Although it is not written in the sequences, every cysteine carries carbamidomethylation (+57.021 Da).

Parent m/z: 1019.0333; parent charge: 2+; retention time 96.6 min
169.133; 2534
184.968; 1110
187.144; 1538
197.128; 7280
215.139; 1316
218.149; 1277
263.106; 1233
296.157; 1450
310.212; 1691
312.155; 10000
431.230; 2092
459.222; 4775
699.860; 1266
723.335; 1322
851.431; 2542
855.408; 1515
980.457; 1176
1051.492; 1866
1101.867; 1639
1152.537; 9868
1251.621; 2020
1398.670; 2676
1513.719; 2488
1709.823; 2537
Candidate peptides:
* ITLPVDFVTAEKFDENAK (prob. 0.99)
Modifications: none; Elemental formula: C93H145N21O30; Calculated monoisotopic mass: 2036.0466 Da; Error: +2.7 ppm; Share of listed intensity explained: 85%; Backbone bonds with an ion: 11 of 17; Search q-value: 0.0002; Neutral mass: 2036.052 Da; Order taken from the database: I1-T2, P4-V5, F13-N16, A17-K18
Labelled peaks: 218.15 = y(2); 723.34 = y(6); 851.43 = y(7); 980.46 = y(8); 1051.49 = y(9); 1152.54 = y(10); 1251.62 = y(11); 1398.67 = y(12); 699.86 = y(12)++; 1513.72 = y(13); 1709.82 = y(15); 855.41 = y(15)++; 215.14 = b(2); 197.13 = b(2)-H2O; 310.21 = b(3)-H2O; 187.14 = a(2); 312.16 = PVD internal; 459.22 = PVDF internal

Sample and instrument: Sample organism: Felis catus. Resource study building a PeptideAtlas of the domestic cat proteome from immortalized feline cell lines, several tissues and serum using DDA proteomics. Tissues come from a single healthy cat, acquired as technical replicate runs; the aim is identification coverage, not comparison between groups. Experimental condition: material: brain tissue; health: healthy. The peptides result from digestion with trypsin. Fragmentation: HCD; instrument: Q Exactive HF.